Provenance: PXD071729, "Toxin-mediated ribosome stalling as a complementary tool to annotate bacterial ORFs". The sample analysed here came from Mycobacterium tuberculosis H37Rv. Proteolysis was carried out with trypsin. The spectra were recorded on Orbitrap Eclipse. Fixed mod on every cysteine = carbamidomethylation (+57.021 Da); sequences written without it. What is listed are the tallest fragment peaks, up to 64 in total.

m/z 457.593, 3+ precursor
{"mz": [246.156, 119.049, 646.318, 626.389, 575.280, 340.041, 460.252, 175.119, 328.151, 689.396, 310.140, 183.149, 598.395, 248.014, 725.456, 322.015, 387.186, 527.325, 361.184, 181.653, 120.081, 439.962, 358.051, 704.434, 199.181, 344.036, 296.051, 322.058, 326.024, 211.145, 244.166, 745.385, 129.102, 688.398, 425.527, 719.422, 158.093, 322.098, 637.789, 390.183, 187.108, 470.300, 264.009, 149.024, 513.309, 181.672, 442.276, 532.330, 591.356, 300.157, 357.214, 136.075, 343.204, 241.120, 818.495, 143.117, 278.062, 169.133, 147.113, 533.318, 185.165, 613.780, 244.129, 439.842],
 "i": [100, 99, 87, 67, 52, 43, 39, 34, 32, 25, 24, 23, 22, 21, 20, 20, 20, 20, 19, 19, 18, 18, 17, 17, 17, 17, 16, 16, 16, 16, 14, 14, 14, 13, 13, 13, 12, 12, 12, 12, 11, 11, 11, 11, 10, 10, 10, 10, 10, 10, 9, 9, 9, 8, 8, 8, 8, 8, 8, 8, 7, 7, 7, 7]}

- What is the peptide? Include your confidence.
  KDLLGVVADVDAR [99%]

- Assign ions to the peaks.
  158.093 → y1-NH3+
175.119 → y1+
244.129 → b2+
246.156 → y2+
357.214 → b3+
361.184 → y3+
460.252 → y4+
470.300 → b4+
527.325 → b5+
575.280 → y5+
598.395 → a6+
626.389 → b6+
646.318 → y6+
725.456 → b7+
745.385 → y7+

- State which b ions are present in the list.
  b2, b3, b4, b5, b6 and b7.

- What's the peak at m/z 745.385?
  At m/z 745.385 the ion is y7+, which denotes the last 7 residues (VADVDAR), charge 1+.